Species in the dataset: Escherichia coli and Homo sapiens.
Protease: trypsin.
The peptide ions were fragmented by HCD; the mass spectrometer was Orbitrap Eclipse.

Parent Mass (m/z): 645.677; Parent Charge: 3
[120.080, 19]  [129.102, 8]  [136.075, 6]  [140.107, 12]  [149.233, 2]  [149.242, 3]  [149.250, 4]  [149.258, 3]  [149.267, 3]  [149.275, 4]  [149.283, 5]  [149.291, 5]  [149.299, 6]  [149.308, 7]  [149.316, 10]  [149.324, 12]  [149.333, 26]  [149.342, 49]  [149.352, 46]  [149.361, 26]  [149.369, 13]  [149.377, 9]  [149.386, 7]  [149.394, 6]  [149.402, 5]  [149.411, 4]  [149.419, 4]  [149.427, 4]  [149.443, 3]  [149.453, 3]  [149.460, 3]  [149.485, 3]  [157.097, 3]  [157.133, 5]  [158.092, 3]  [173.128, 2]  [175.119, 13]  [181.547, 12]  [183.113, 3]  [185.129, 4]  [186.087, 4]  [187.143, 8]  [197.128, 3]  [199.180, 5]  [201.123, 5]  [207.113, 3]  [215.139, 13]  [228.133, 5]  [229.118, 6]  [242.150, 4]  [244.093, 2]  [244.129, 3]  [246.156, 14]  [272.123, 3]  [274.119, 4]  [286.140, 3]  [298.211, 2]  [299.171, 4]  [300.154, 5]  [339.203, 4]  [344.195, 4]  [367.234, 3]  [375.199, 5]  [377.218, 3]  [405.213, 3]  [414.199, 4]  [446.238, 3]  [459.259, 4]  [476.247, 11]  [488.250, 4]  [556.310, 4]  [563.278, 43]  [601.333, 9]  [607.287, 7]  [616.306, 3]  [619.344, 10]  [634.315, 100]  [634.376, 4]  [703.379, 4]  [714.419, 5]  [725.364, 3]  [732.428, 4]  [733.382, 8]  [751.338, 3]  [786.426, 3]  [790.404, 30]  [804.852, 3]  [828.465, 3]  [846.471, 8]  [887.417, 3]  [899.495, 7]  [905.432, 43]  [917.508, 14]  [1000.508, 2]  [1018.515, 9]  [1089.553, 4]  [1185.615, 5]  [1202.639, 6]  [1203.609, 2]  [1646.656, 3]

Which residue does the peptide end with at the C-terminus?
Arginine, written R.

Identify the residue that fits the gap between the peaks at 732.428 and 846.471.
The spacing comes out at 114.043. That corresponds to asparagine (N), residue mass 114.043.

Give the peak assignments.
175.119 [y(1) +R]; 246.156 [y(2) +A]; 375.199 [y(3) +E]; 476.247 [y(4) +T]; 563.278 [y(5) +S]; 634.315 [y(6) +A]; 733.382 [y(7) +V]; 790.404 [y(8) +G]; 905.432 [y(9) +D]; 1018.515 [y(10) +L]; 1089.553 [y(11) +A]; 215.139 [b(2) +LT]; 619.344 [b(6)]; 732.428 [b(7) +L]; 846.471 [b(8) +N]; 917.508 [b(9) +A]; 1202.639 [b(12) +LDG]; 158.092 [y(1)-NH3]; 616.306 [y(6)-H2O]; 887.417 [y(9)-H2O]; 1000.508 [y(10)-H2O]; 197.128 [b(2)-H2O]; 344.195 [b(3)-H2O]; 488.250 [b(5)-H2O]; 601.333 [b(6)-H2O]; 714.419 [b(7)-H2O]; 828.465 [b(8)-H2O]; 899.495 [b(9)-H2O]; 1185.615 [b(12)-NH3]; 187.143 [a(2)]; 129.102 [internal GV-CO]; 157.097 [internal GV]; 157.133 [internal AL-CO]; 185.129 [internal AL]; 186.087 [internal NA]; 201.123 [internal LD-CO]; 228.133 [internal LN]; 229.118 [internal LD]; 272.123 [internal DGV]; 286.140 [internal LDG]; 299.171 [internal LNA]; 300.154 [internal ALD]; 405.213 [internal FSGL]; 414.199 [internal NALD]; 120.080 [F immonium]

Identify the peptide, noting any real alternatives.
LTFSGLLNALDGVASTEAR, probability 99%